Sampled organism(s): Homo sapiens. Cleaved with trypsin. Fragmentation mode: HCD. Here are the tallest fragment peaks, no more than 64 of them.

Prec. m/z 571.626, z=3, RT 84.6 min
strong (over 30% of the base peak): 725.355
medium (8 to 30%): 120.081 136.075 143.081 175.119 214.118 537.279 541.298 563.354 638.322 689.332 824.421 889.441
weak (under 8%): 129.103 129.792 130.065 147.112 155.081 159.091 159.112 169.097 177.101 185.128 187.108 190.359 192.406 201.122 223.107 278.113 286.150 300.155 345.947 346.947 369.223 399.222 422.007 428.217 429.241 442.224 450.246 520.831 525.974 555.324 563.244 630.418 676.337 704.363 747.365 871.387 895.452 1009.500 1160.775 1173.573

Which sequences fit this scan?
AAALDVYNAVSTSFQR, almost certain

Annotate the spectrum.
y6: 725.355
y4: 537.279
y7: 824.421
y5: 638.322
b2: 143.081
b3: 214.118
immonium F: 120.081
immonium Y: 136.075
b6: 541.298
y1: 175.119
b9: 889.441
y3: 450.246
int. YN: 278.113
y9: 1009.500
int. ALD: 300.155
y8: 895.452
b7: 704.363
int. VS-H2O: 169.097
b5: 442.224
y2-NH3: 286.150
int. AL: 185.128
int. VS: 187.108
int. ALDV: 399.222
int. VS-CO: 159.112

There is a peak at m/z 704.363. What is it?
m/z 704.363, ion b7, the first 7 residues (AAALDVY), charge 1+.

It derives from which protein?
ATPase family AAA domain-containing protein 5 (ATAD5, Q96QE3), residues 854 to 869.